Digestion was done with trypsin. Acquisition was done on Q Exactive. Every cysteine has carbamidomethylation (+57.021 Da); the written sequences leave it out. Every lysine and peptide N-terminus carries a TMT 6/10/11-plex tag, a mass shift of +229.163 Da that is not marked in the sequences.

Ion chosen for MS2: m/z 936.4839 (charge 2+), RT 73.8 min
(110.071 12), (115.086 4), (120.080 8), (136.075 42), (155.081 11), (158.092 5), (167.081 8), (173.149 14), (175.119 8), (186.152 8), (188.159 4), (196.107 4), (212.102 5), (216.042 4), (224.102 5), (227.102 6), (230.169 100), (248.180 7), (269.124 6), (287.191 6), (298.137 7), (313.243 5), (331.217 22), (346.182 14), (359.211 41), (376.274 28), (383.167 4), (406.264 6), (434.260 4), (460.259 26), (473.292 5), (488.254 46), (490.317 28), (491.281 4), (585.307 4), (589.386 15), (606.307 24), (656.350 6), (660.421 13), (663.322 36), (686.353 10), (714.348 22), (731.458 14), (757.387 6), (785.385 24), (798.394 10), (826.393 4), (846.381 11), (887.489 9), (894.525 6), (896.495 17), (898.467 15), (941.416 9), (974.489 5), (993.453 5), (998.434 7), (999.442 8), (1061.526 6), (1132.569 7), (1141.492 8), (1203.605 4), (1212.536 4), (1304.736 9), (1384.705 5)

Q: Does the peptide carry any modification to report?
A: Yes. Mods: phosphorylation on Y7.

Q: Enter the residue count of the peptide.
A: 12 residues.

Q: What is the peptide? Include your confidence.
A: EEPEALY(ph)AAVNK [high]

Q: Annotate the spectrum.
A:
376.274: y1
490.317: y2
589.386: y3
660.421: y4
731.458: y5
974.489: y6
1384.705: y10
359.211: b1
488.254: b2
585.307: b3
714.348: b4
785.385: b5
898.467: b6
1141.492: b7
1212.536: b8
473.292: y2-NH3
331.217: a1
460.259: a2
686.353: a4
757.387: a5
887.489: prec-H3PO4^2+
227.102: int(EP)
298.137: int(PEA)
136.075: Y immonium
216.042: Y(ph) immonium
230.169: whole tag

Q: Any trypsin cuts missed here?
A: None were missed.